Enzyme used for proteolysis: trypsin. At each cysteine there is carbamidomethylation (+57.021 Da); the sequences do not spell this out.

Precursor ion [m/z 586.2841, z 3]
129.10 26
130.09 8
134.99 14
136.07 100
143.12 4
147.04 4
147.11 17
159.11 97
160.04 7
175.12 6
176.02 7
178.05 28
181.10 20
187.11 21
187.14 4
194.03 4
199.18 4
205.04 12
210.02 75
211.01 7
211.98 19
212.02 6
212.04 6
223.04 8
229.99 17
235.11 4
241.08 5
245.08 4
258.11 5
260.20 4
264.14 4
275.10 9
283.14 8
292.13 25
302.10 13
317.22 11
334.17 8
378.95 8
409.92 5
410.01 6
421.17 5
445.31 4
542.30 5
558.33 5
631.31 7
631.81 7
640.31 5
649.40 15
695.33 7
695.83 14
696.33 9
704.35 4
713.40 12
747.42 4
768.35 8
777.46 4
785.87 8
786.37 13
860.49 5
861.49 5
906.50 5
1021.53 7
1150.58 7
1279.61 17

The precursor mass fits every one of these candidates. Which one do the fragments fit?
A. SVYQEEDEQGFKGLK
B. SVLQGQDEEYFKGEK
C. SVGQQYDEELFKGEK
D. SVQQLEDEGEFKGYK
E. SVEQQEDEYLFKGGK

Best fit: A
The number of matched b and y ions is 15 for A, 3 for B, 3 for C, 4 for D and 4 for E.

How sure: confident
Peaks accounted for: 136.07 (imm(Y)) | 159.11 (y3²⁺) | 129.10 (y1-H2O) | 292.13 (YQ internal) | 187.11 (b2) | 147.11 (y1) | 1279.61 (y11) | 649.40 (y6) | 695.83 (y12-NH3²⁺) | 786.37 (y13²⁺ iso1) | 317.22 (y3) | 785.87 (y13²⁺) | 130.09 (y1-NH3) | 1021.53 (y9) | 631.81 (y11-H2O²⁺ iso1) | 631.31 (y11-H2O²⁺) | 1150.58 (y10) | 695.33 (y12-H2O²⁺) | 906.50 (y8) | 640.31 (y11²⁺) | 258.11 (QE internal) | 421.17 (YQE internal) | 264.14 (YQ-CO internal) | 704.35 (y12²⁺) | 260.20 (y2) | 245.08 (ED internal) | 445.31 (y4) | 777.46 (y7)